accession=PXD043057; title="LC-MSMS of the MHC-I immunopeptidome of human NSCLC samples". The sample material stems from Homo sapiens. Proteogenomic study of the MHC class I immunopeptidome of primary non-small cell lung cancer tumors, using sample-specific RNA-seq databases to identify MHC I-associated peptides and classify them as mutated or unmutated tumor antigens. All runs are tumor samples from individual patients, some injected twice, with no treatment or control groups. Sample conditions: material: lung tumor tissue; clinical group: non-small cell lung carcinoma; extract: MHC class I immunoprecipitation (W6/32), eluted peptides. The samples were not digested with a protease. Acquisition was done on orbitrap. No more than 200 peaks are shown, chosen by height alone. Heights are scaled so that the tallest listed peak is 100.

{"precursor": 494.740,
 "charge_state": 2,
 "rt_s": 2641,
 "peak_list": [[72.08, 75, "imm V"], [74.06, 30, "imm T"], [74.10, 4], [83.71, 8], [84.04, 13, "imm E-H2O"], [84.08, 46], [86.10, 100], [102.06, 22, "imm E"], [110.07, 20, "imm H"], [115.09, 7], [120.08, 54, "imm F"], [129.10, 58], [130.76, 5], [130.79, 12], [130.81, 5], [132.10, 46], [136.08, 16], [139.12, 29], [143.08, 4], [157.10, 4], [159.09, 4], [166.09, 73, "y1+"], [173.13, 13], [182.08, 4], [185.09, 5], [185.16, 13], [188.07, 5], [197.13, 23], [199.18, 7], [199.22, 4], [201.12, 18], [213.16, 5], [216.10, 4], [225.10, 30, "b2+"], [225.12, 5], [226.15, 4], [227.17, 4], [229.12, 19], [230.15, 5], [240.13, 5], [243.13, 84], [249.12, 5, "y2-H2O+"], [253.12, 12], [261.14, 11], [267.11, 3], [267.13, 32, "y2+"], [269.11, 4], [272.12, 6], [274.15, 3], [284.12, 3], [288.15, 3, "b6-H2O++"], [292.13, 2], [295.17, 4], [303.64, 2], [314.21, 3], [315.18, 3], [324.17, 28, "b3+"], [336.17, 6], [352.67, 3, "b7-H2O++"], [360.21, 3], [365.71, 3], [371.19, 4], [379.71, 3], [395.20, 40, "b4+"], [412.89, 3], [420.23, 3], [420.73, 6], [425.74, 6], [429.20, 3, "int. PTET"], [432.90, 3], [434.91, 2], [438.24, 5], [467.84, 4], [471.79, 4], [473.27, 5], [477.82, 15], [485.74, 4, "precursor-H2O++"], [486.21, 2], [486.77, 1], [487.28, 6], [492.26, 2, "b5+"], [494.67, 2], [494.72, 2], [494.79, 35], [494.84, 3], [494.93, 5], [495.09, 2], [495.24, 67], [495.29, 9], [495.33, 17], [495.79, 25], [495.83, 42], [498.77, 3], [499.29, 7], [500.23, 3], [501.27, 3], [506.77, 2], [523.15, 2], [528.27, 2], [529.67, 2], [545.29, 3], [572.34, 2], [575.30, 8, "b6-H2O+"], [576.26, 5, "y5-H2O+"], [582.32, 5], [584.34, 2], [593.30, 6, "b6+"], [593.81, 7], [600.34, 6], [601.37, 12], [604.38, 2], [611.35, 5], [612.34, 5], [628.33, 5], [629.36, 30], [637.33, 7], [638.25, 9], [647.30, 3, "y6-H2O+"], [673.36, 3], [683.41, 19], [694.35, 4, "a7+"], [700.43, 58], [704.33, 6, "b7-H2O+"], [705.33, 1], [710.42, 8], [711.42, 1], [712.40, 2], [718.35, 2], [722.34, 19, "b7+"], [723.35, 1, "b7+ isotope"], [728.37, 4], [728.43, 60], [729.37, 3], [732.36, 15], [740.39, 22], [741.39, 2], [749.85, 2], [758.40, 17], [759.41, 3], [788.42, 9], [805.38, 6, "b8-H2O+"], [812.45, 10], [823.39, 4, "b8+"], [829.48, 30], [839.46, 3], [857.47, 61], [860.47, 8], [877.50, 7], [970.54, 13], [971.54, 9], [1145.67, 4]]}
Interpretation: SHVAPTETF (99%)
Mods: none | Theoretical neutral mass: 987.4662 Da | Intensity explained: 26% | Bond coverage: 7 of 8 | From protein: Ceruloplasmin (CP, P00450) | Species: Homo sapiens | Neutral mass: 987.465 Da | Residues the ladder does not order: S1-H2
Probably mixed in: KTKDGVVEI (2+, m/z 494.79): 132.10 y1+, 230.15 b2+, 261.14 y2+, 360.21 y3+, 473.27 b4+, 629.36 b6+, 728.43 b7+, 857.47 b8+, 860.47 y8+